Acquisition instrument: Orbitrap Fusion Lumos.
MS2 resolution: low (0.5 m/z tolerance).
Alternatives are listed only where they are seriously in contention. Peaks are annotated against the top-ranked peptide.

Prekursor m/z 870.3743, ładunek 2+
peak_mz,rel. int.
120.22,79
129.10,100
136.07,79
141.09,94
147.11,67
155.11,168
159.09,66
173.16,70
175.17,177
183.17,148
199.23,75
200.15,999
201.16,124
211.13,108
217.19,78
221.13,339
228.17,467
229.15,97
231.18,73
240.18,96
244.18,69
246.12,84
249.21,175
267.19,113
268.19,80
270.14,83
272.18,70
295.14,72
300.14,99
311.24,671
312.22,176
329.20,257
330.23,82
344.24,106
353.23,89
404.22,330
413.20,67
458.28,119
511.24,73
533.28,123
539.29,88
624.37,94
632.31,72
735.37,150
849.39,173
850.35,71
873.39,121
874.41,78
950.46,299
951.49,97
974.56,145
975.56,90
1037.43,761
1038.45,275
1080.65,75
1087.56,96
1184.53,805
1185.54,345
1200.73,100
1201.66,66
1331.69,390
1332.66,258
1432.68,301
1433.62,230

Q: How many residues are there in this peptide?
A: Residues: 15.

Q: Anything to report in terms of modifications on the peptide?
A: Yes, this peptide carries phosphorylation on T3.

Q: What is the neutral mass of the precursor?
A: 1738.734 Da. Working: subtract the proton mass 1.00728 from the m/z, then multiply by 2.

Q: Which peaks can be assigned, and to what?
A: {"175.17": "y1", "246.12": "y2", "404.22": "y4", "533.28": "y5", "632.31": "y6", "735.37": "y7", "849.39": "y8", "950.46": "y9", "1037.43": "y10", "1184.53": "y11", "1331.69": "y12", "228.17": "b2", "329.20": "y3-H2O", "211.13": "b2-NH3", "311.24": "b3-H3PO4", "458.28": "b4-H3PO4", "539.29": "b4-NH3", "873.39": "b7-H2O", "200.15": "a2", "120.22": "F immonium", "850.35": "y8 M+1", "951.49": "y9 M+1", "1038.45": "y10 M+1", "1185.54": "y11 M+1", "1332.66": "y12 M+1"}

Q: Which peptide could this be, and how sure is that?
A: NIT[Phospho]FFSTNCVEGTAR
Match confidence: 0.95